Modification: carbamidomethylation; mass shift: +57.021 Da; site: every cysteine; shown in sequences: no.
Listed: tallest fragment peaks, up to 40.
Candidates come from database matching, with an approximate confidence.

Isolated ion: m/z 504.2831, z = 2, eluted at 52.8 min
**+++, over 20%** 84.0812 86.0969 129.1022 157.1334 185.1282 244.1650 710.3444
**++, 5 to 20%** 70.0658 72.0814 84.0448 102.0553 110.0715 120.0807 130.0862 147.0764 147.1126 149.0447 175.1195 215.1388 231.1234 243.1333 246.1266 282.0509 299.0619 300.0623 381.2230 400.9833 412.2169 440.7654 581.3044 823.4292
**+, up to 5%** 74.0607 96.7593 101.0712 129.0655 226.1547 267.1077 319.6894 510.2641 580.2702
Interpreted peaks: y1 +K at 147.1126; y2 +P at 244.1650; y3 +H at 381.2230; y4 +E at 510.2641; y5 +A at 581.3044; y6 +E at 710.3444; y7 +I at 823.4292; y7²⁺ at 412.2169; b2 +AL at 185.1282; y1-H2O at 129.1022; y1-NH3 at 130.0862; y2-H2O at 226.1547; a2 at 157.1334; int. IE-CO at 215.1388; int. IE at 243.1333; int. EH at 267.1077; immonium P at 70.0658; immonium E-H2O at 84.0448; immonium K-NH3 at 84.0812; immonium L/I at 86.0969; immonium E at 102.0553; immonium H at 110.0715
Ranking:
  ALIEAEHPK: good, 90%
Modifications: none; Chemical formula: C45H74N12O14; Theoretical neutral mass: 1006.5447 Da; Precursor error: +6.8 ppm; Share of listed intensity explained: 79%; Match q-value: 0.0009; Source protein: SH3 domain-containing protein (TRIADDRAFT_59818, B3S6I6); Observed mass: 1006.552 Da; Order not shown by the fragments: A1-L2

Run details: In terms of species, the sample is from Trichoplax sp. H2. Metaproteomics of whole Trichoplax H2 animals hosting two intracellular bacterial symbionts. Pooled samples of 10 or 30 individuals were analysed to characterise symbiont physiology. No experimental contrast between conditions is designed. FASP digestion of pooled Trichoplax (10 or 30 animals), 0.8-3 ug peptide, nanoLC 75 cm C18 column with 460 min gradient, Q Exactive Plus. Digest: trypsin. Fragmentation type: HCD.